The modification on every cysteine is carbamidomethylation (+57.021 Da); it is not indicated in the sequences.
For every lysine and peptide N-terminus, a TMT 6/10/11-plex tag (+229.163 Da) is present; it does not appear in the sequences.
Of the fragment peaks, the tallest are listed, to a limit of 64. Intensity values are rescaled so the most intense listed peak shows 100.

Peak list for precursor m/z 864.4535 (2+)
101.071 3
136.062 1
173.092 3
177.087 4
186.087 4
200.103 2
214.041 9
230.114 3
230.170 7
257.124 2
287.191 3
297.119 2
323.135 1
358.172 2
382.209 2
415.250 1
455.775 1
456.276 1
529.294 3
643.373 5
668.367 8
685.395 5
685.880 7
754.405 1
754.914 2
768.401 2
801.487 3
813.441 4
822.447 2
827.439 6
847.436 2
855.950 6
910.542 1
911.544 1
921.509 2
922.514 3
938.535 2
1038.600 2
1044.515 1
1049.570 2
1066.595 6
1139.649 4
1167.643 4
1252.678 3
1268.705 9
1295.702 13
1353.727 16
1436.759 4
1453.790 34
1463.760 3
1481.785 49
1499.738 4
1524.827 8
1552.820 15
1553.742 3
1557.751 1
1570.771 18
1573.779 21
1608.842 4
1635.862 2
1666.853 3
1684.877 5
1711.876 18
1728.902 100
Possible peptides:
1) GQNRPGVQTQGQATG - 99%
Calculated monoisotopic mass: 1726.8913 Da
Bonds covered: 9 of 14
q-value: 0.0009
Protein: Cornulin (CRNN, Q9UBG3)
Protein's organism: Homo sapiens
Neutral mass: 1726.892 Da
Cleavage: one end was not made by the enzyme
Residues whose order the peaks leave open: P5-V7, G11-A13, T14-G15
Fragment matches:
- 101.071: imm(Q)
- 177.087: y2
- 230.114: y3-H2O
- 230.170: tag ion
- 287.191: b1
- 358.172: y4-H2O
- 415.250: b2
- 529.294: b3
- 668.367: b4-NH3
- 685.395: b4
- 822.447: b6-NH3
- 910.542: a7
- 911.544: a7 iso1
- 921.509: b7-NH3
- 938.535: b7
- 1038.600: a8
- 1049.570: b8-NH3
- 1066.595: b8
- 1139.649: a9
- 1167.643: b9
- 1295.702: b10
- 1463.760: b12-NH3

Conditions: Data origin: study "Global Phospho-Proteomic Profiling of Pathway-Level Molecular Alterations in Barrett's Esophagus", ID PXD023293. The specimen is from Homo sapiens. The sample: material: esophageal biopsy; multiplexed: Barrett's esophagus, paired adjacent normal and non-Barrett's control biopsies. The protease here was trypsin. What were the spectra measured on? Q Exactive HF-X. Fragment m/z values are singly charged equivalents where a charge could be assigned, and as recorded otherwise.